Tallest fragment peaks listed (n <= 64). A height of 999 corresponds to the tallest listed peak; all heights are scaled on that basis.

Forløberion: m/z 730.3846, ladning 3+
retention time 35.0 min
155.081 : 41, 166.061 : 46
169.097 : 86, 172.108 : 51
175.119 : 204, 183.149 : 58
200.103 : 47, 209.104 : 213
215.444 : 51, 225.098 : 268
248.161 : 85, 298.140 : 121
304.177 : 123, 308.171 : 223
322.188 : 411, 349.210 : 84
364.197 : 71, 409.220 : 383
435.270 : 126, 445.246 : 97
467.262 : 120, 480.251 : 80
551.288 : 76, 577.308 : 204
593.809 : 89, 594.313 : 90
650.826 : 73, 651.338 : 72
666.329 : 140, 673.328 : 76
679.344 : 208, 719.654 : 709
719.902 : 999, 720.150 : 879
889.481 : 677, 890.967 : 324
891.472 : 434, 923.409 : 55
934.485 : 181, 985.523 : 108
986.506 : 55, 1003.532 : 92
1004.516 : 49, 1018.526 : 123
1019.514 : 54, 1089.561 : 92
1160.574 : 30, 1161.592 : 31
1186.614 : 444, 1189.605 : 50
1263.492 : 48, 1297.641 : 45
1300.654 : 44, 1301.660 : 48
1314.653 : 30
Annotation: 248.161 = y2+ +TK; 349.210 = y3+ +T; 480.251 = y4+ +M; 551.288 = y5+ +A; 679.344 = y7+ +GA; 889.481 = y9+ +PL; 445.246 = y9++; 1018.526 = y10+ +E; 1089.561 = y11+ +A; 1186.614 = y12+ +P; 593.809 = y12++; 890.967 = y18++; 934.485 = y19++ +S; 322.188 = b3+ +ALH; 409.220 = b4+ +S; 1003.532 = b10+; 1300.654 = b13+ +PAE; 1297.641 = y13-NH3+; 304.177 = b3-H2O+; 985.523 = b10-H2O+; 986.506 = b10-NH3+; 577.308 = b12-H2O++; 155.081 = internal PG; 169.097 = internal PA; 200.103 = internal GAA; 225.098 = internal HS; 298.140 = internal PAE; 467.262 = internal PGPSK; 594.313 = y12++ iso1; 891.472 = y18++ iso1; 1301.660 = b13+ iso1
Proposed sequence: ALHSPGPSKQPAEPLGAAMTTK [0.99]
Monoisotopic mass: 2188.1310 Da; Share of listed intensity explained: 55%; Backbone bonds with an ion: 11 of 21; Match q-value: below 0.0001; Source protein: RIKEN cDNA 2900026A02 gene (2900026A02Rik, A0A1B0GR85); Position in protein: 1239-1260; Protein's organism: Mus musculus; Observed mass: 2188.132 Da; Order not shown by the fragments: A1-H3, P5-Q10, P14-L15, G16-A17, T21-K22

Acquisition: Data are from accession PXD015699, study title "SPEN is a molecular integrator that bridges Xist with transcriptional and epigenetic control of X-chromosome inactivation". Taxonomy: Mus musculus. Digestion was done with trypsin. Precursors were fragmented using HCD; instrument: Q Exactive HF-X.